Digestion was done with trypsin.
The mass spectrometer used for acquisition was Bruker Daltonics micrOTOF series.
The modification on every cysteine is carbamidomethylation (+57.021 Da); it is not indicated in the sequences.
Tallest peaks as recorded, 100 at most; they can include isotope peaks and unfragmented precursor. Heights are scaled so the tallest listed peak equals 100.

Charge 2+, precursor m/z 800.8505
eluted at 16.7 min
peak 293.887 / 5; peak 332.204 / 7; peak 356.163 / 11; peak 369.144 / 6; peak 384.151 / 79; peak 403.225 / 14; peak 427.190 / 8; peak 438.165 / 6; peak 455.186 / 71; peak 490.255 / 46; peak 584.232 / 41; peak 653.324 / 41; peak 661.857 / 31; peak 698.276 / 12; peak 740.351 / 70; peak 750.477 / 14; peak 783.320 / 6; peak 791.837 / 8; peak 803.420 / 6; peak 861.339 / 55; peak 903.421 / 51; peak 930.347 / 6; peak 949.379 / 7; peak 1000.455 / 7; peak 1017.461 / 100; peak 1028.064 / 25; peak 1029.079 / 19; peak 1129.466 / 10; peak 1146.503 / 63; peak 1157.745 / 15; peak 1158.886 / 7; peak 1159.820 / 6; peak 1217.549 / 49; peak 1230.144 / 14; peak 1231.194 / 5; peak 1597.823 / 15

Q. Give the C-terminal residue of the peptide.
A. Lysine (K)

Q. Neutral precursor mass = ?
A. 1599.686 Da, the result of (m/z minus 1.00728) times 2.

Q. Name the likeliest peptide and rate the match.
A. (pyro)-QSGQAENYSYSAANK
Confidence: 0.99

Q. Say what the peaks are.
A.
384.151  b4
403.225  y4
427.190  a5
438.165  b5-NH3
455.186  b5
490.255  y5
584.232  b6
653.324  y6
698.276  b7
740.351  y7
791.837  p-H2O++
861.339  b8
903.421  y8
930.347  b9-H2O
1000.455  y9-NH3
1017.461  y9
1129.466  y10-NH3
1146.503  y10
1217.549  y11

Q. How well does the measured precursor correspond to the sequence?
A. With a calculated m/z of 800.8473, the error comes to +3.9 ppm.